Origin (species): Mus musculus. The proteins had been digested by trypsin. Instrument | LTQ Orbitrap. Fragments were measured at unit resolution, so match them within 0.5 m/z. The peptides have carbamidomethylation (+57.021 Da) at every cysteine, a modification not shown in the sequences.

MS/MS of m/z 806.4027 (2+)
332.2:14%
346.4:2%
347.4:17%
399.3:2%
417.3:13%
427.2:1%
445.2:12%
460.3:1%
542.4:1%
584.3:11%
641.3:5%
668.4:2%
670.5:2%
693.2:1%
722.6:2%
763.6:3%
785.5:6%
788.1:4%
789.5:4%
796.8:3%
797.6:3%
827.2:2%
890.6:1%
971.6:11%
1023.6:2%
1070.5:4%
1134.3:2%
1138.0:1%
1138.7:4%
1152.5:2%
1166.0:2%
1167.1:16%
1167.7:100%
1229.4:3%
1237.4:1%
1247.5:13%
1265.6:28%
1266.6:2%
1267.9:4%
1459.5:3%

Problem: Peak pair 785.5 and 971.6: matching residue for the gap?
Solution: The observed gap, 186.1, agrees with the residue mass of tryptophan (W), 186.1.

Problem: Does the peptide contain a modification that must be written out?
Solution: Yes, specifically a heavy SILAC label on K13.

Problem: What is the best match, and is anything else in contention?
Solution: TDDIPVWDQEFLK[Label:13C(6)], 99%

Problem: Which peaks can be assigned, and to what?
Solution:
- b3, 332.2
- a4, 417.3
- b4-H2O, 427.2
- b4, 445.2
- y9(2+), 584.3
- b6, 641.3
- y6, 785.5
- y7, 971.6
- y9, 1167.7
- b12, 1459.5